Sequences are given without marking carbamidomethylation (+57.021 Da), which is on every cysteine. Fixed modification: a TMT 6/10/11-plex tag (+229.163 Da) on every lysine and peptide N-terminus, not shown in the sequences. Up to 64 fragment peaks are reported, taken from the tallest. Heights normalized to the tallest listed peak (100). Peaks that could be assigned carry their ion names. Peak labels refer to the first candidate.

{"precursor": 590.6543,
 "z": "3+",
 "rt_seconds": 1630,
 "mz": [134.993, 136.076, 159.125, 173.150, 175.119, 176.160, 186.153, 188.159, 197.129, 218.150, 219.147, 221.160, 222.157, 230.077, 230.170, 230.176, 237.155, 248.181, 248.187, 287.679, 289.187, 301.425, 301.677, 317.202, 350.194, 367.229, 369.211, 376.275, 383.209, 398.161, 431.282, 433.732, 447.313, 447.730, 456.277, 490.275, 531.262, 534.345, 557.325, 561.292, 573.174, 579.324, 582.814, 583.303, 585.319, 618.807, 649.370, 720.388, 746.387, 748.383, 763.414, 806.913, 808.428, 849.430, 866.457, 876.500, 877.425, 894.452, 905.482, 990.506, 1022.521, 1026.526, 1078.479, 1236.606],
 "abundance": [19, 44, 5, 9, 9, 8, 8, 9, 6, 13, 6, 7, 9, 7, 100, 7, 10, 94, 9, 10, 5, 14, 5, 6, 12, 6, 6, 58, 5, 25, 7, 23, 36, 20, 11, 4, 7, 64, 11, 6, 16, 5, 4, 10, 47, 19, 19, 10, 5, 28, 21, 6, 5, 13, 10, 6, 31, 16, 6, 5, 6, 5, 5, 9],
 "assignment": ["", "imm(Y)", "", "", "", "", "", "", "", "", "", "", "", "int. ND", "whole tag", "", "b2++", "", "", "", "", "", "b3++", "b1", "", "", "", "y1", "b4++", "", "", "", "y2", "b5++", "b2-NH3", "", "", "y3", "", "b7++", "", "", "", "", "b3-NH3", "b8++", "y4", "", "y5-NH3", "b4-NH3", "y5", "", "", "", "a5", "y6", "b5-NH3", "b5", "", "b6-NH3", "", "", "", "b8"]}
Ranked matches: {"SREYQ(deam)LNDSAK": "confident"}
Elemental formula: C70[13C]8H126N18[15N]2O26
Monoisotopic mass: 1768.9361 Da
Mass error: +2.8 ppm
Explained intensity: 57%
Bonds covered: 10 of 10
Protein match: Guanine nucleotide-binding protein G(o) subunit alpha (Gnao1, P18872)
Protein positions: 144-154
Precursor neutral mass: 1768.941 Da

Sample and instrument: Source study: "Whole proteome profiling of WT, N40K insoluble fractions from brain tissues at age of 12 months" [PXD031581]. The sample is from Mus musculus. The sample: run type: fraction series; material: hippocampus; time: 12 months of age; extract: RIPA-insoluble fraction (8 M urea, 2% SDS); tmt mix: wild type and N40K transgenic; fraction: 28. Proteins were proteolysed with trypsin. Fragmentation was carried out by HCD, with Q Exactive HF as the instrument.